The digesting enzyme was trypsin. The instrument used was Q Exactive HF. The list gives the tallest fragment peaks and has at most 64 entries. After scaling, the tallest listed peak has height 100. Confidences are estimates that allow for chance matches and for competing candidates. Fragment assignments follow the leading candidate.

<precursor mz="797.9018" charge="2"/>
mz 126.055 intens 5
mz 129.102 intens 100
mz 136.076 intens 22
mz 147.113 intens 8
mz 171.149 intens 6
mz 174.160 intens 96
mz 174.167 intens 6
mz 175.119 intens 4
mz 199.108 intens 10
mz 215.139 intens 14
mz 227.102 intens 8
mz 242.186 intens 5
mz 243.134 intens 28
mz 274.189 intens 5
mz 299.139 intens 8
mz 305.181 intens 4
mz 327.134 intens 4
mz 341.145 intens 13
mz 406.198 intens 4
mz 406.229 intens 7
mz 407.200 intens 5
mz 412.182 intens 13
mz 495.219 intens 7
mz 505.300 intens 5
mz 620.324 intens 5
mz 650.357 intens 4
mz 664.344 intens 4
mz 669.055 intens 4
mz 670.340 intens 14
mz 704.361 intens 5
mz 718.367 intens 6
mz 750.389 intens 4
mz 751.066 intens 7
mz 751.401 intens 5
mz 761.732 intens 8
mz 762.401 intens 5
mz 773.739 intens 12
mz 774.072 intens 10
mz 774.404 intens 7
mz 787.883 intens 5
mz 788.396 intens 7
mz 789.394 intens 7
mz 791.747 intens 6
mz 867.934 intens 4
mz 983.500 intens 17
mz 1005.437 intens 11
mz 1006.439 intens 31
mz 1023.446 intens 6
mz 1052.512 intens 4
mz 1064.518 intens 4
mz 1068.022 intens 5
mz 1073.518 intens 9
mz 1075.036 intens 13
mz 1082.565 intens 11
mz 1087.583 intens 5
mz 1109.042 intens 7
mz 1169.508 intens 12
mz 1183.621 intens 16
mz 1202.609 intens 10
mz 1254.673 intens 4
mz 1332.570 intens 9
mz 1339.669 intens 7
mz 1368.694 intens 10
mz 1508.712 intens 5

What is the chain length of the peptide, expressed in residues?
Peptide length = 15 residues.

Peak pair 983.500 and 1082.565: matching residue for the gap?
Observed 99.065, residue mass 99.068, matched to valine (V).

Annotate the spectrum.
147.113,y_1
305.181,y_3
406.229,y_4
505.300,y_5
620.324,y_6
983.500,y_9
1082.565,y_10
1183.621,y_11
1368.694,y_13
227.102,b_2
341.145,b_3
412.182,b_4
129.102,y_1-H2O
495.219,b_5-H2O
199.108,a_2
789.394,precursor-NH3++
136.076,Y immonium

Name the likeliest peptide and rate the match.
1) PENATVTYVDVTTGK (firm, 99%)

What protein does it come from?
KxYKxGKxW signal peptide domain-containing protein (JH395_08310, A0AAX1K6T1, Lactiplantibacillus plantarum), residues 1487 to 1501; number of other genes with the same peptide: 4.

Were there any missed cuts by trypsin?
Count: 0.

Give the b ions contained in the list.
b2, b3 and b4.

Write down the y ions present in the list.
y1, y3, y4, y5, y6, y9, y10, y11 and y13.